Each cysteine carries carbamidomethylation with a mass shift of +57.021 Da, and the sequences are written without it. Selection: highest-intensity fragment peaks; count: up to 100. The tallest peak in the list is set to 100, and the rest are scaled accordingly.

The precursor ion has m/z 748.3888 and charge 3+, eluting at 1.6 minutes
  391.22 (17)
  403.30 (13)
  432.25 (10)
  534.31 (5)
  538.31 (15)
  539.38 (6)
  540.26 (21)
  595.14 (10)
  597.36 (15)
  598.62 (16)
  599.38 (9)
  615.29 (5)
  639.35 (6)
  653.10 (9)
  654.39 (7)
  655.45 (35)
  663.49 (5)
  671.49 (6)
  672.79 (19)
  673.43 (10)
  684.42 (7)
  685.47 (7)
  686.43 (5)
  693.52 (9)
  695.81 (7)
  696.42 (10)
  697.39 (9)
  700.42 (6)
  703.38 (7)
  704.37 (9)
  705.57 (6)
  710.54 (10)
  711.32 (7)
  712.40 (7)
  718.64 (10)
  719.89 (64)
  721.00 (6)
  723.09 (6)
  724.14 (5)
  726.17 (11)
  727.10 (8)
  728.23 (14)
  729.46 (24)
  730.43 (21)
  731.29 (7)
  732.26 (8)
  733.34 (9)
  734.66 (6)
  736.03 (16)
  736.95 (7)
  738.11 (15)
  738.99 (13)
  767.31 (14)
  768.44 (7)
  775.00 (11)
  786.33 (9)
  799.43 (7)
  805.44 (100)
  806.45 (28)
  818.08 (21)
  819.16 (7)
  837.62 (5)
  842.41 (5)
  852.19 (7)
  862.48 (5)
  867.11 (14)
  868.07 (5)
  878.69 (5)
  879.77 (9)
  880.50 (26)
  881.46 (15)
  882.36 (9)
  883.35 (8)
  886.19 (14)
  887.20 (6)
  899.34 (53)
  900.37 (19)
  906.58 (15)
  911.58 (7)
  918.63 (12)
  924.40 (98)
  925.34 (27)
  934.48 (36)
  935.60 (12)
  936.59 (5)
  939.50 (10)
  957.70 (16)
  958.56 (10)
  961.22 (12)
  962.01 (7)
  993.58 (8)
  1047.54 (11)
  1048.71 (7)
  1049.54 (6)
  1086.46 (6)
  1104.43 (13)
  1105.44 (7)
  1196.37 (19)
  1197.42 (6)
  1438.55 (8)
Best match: IWQQDDLPAELEPYISVVK
Certainty: 90%
Lower-ranked matches: n/a
Modifications: none; Calculated mass: 2242.1522 Da; Precursor mass error: -3.4 ppm; Bond coverage: 7 of 18; Residues the ladder does not order: I1-D6, P8-A9, P13-I15, S16-K19
Identified fragments:
805.44: y7
719.89: b12++
899.34: b7
934.48: y8
655.45: b11++
806.45: y7 M+1
729.46: y13++
900.37: b7 M+1
1196.37: b10
672.79: y12++
598.62: b10++
538.31: b4-H2O
906.58: b15++
403.30: y7++
935.60: y8 M+1
1047.54: y9
432.25: y4
786.33: b6
1438.55: b12
1048.71: y9 M+1
1197.42: b10 M+1
539.38: b4-H2O M+1
534.31: b9++

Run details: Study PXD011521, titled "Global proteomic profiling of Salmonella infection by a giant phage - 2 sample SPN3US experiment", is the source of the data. Enzymatic digestion was performed using trypsin. Instrument | LTQ Orbitrap Velos. Expect fragment mass errors of up to 0.5 m/z.